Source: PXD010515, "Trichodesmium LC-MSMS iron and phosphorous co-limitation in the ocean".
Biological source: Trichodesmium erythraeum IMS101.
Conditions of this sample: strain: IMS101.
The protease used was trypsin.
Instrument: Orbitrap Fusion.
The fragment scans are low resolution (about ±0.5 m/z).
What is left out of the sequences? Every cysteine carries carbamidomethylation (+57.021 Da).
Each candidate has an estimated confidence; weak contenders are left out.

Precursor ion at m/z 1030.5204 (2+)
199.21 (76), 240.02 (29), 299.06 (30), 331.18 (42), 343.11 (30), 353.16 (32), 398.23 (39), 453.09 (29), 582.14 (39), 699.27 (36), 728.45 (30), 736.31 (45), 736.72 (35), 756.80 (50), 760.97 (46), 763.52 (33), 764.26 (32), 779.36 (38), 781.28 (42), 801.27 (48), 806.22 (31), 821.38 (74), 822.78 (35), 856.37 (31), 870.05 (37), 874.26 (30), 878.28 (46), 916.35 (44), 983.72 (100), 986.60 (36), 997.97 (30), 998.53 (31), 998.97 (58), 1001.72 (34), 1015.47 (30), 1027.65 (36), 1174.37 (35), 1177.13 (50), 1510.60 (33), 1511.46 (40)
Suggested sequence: KSDPGTDVDVCLSGNIAIAK
Probability correct: 60%
Other possibilities: anything else (prob. 40%)
Neutral mass: 2059.026 Da
Peak annotations: 331.18: y3 or b3, 1174.37: b11